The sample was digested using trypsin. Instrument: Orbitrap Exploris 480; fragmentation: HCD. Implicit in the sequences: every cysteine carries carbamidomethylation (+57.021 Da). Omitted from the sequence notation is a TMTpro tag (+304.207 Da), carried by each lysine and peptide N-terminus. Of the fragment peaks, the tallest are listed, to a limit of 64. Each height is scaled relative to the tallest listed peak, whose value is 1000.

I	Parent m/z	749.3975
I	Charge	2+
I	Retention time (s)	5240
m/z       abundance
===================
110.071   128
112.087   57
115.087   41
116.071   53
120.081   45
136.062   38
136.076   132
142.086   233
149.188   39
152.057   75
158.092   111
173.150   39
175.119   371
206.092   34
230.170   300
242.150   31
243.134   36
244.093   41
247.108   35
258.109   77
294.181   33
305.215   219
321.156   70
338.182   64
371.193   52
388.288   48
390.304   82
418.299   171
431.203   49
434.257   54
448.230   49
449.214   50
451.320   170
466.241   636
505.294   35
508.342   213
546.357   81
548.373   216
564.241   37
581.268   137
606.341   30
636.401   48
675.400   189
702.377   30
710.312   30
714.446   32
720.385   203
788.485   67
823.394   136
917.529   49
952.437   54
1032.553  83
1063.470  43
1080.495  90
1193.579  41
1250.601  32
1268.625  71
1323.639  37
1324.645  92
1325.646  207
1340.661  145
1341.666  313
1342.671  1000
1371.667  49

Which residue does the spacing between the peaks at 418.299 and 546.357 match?
Gap 128.058: glutamine (Q), residue mass 128.059.

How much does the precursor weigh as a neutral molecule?
1496.780 Da, from (m/z − 1.00728) × 2.

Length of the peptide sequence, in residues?
A total of 9 residues.

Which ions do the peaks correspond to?
ion	m/z
y1 +R	175.119
y2 +Y	338.182
y3 +Q	466.241
y4 +D	581.268
y5 +E	710.312
y6 +L	823.394
y7 +E	952.437
y8 +Q	1080.495
b1 +L	418.299
b2 +Q	546.357
b3 +E	675.400
b4 +L	788.485
b5 +E	917.529
b6 +D	1032.553
y1-NH3	158.092
y2-NH3	321.156
y3-H2O	448.230
y3-NH3	449.214
y4-NH3	564.241
y8-NH3	1063.470
a1	390.304
internal-QEL	371.193
immonium R-NH3	112.087
immonium Y	136.076
intact tag	305.215

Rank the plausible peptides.
LQELEDQYR (99%)

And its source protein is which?
Kinesin-like protein KIF1A (KIF1A, Q12756), residues 642 to 650.

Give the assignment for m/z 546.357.
Identity of m/z 546.357: b2 - the first 2 residues (LQ), charge 1+.

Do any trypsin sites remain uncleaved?
No, none.